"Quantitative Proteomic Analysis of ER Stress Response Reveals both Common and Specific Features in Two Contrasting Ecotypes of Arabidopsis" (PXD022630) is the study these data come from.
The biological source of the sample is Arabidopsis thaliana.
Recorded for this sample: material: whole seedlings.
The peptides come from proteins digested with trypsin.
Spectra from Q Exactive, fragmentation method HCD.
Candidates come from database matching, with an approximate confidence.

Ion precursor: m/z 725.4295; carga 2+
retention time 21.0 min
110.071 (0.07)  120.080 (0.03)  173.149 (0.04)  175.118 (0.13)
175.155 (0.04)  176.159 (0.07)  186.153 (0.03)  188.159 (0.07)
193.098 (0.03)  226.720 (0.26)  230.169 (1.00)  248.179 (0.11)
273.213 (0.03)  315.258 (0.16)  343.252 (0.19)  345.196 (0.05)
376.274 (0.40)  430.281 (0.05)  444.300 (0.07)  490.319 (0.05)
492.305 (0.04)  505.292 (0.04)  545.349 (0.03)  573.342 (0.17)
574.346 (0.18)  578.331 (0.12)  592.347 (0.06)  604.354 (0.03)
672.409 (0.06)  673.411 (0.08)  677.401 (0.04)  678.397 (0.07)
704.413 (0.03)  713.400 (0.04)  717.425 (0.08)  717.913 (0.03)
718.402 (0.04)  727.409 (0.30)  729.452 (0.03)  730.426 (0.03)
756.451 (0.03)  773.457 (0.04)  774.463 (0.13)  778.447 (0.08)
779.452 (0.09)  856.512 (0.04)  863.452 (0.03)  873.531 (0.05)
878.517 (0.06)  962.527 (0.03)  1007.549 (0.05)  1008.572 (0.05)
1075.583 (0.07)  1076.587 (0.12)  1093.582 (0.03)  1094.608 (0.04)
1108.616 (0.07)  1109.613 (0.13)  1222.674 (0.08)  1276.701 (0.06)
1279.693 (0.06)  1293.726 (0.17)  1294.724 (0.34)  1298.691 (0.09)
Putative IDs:
1) (tmt)-LTEVTVSDK(tmt)	near certain, 99%
PTMs: a TMT 6/10/11-plex tag on the N-terminus and a TMT 6/10/11-plex tag on K9; Formula: C58[13C]8H114N12[15N]2O21; Precursor mass error: -3.3 ppm; Explained intensity: 37%; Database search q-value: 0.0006; Source protein: Aminopeptidase P1 (APP1, F4JQH3); Protein positions: 382-390; Taxon: Arabidopsis thaliana; Precursor neutral mass: 1448.844 Da; Order taken from the database: S7-D8
Fragment matches:
110.071 (0.07) [?]  120.080 (0.03) [?]  173.149 (0.04) [?]  175.118 (0.13) [?]
175.155 (0.04) [?]  176.159 (0.07) [?]  186.153 (0.03) [?]  188.159 (0.07) [?]
193.098 (0.03) [?]  226.720 (0.26) [?]  230.169 (1.00) [cleaved tag]  248.179 (0.11) [?]
273.213 (0.03) [?]  315.258 (0.16) [a1]  343.252 (0.19) [b1]  345.196 (0.05) [?]
376.274 (0.40) [y1]  430.281 (0.05) [?]  444.300 (0.07) [b2]  490.319 (0.05) [?]
492.305 (0.04) [?]  505.292 (0.04) [?]  545.349 (0.03) [a3]  573.342 (0.17) [b3]
574.346 (0.18) [?]  578.331 (0.12) [y3]  592.347 (0.06) [?]  604.354 (0.03) [?]
672.409 (0.06) [b4]  673.411 (0.08) [?]  677.401 (0.04) [y4]  678.397 (0.07) [?]
704.413 (0.03) [?]  713.400 (0.04) [?]  717.425 (0.08) [?]  717.913 (0.03) [?]
718.402 (0.04) [?]  727.409 (0.30) [?]  729.452 (0.03) [?]  730.426 (0.03) [?]
756.451 (0.03) [?]  773.457 (0.04) [b5]  774.463 (0.13) [?]  778.447 (0.08) [y5]
779.452 (0.09) [?]  856.512 (0.04) [?]  863.452 (0.03) [?]  873.531 (0.05) [?]
878.517 (0.06) [?]  962.527 (0.03) [?]  1007.549 (0.05) [?]  1008.572 (0.05) [?]
1075.583 (0.07) [?]  1076.587 (0.12) [?]  1093.582 (0.03) [?]  1094.608 (0.04) [?]
1108.616 (0.07) [?]  1109.613 (0.13) [?]  1222.674 (0.08) [?]  1276.701 (0.06) [?]
1279.693 (0.06) [?]  1293.726 (0.17) [?]  1294.724 (0.34) [?]  1298.691 (0.09) [?]